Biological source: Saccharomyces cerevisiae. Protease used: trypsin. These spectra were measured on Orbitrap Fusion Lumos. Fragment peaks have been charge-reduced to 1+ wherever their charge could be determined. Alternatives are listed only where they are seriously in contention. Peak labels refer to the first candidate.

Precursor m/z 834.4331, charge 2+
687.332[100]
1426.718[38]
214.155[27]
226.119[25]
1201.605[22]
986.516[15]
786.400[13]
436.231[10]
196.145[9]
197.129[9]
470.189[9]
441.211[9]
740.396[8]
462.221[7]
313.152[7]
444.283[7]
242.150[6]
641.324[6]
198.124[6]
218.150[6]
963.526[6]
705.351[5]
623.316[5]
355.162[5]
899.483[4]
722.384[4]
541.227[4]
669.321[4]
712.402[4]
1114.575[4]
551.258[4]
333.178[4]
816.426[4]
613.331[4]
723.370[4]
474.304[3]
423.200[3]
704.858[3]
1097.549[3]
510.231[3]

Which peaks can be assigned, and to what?
y2 (218.15) | y3 (333.18) | y4 (462.22) | y6 (687.33) | y7 (786.40) | y8 (899.48) | y9 (986.52) | y10 (1114.58) | y11 (1201.61) | y13 (1426.72) | b2 (242.15) | y6-H2O (669.32) | y10-NH3 (1097.55) | y13-H2O 2+ (704.86) | y13-NH3 2+ (705.35) | b9-H2O (963.53) | a2 (214.16) | internal VP (197.13) | internal PQ-CO (198.12) | internal PQ (226.12) | internal PQS (313.15) | internal PQE (355.16) | internal PQSQ (441.21) | internal PQED (470.19) | internal PQEDA (541.23) | internal PQSQSL (641.32)

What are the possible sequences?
{"QIPQSQSLVPQEDAK": "99%"}

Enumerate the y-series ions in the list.
y2, y3, y4, y6, y7, y8, y9, y10, y11 and y13.

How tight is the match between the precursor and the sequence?
Expected m/z 834.4336; deviation -0.6 ppm.